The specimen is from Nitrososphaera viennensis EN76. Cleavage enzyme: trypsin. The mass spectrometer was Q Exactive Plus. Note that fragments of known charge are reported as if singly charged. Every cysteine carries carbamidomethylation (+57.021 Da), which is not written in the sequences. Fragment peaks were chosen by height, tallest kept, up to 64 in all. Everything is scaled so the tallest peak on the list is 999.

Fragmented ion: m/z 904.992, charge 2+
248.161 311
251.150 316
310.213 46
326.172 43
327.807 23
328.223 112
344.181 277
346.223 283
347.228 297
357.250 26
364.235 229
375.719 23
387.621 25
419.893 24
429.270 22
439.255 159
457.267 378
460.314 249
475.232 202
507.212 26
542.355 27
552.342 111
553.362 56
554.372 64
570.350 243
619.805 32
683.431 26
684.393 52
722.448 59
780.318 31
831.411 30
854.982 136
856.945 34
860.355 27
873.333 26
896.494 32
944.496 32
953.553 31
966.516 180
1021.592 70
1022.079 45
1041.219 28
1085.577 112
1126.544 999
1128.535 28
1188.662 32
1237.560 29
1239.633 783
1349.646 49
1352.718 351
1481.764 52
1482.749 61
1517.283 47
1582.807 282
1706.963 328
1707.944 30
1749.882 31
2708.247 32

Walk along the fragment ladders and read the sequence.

With a charge of 2+, the precursor at m/z 904.992 amounts to 1807.969 Da as a neutral molecule.

Start at 19.018 (water plus a proton) and follow the y series from the C-terminus:
y2 248.161: +229.143 = a gap that fits K + T (order open)
y3 347.228: +99.067 = V
y4 460.314: +113.086 = L/I
y6 722.448: +262.134 = a gap that fits V + Y (order open)
y8 966.516: +244.068 = a gap that fits D + E (order open)
y9 1126.544: +160.028 = C(+57.02)
y10 1239.633: +113.089 = L/I
y11 1352.718: +113.085 = L/I
y12 1481.764: +129.046 = E
y13 1582.807: +101.043 = T
Remaining mass between the last y ion and MH+: 226.17 = a gap consistent with L/I + L/I

b ladder as read from the N-terminus, with a proton (1.007) as the base:
b(n) 328.223: +327.216 = an unresolved gap
b(n) 457.267: +129.044 = E
b(n) 570.350: +113.083 = L/I
b(n) 683.431: +113.081 = L/I

Partial sequence: [226.17 Da]TELLC[244.068 Da][262.134 Da]LV[229.143 Da]. Mass does not tell L from I, so L stands for either.

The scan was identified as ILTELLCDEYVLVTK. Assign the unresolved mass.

The gap of 226.17 is IL, calculated 226.168.
The gap of 244.068 is DE, calculated 244.070.
The gap of 262.134 is YV, calculated 262.132.
The gap of 229.143 is TK, calculated 229.143.
Whole peptide: calculated 1807.964 Da, measured 1807.969.

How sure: 0.99
Peak labels: 248.161 is y2; 310.213 is b3-H2O; 326.172 is int. LTE-H2O; 328.223 is b3; 344.181 is int. LTE; 347.228 is y3; 429.270 is a4; 439.255 is b4-H2O; 457.267 is b4; 460.314 is y4; 507.212 is int. DEYV; 542.355 is y5-NH3; 552.342 is b5-H2O; 570.350 is b5; 683.431 is b6; 722.448 is y6; 966.516 is y8; 1126.544 is y9; 1239.633 is y10; 1352.718 is y11; 1481.764 is y12; 1582.807 is y13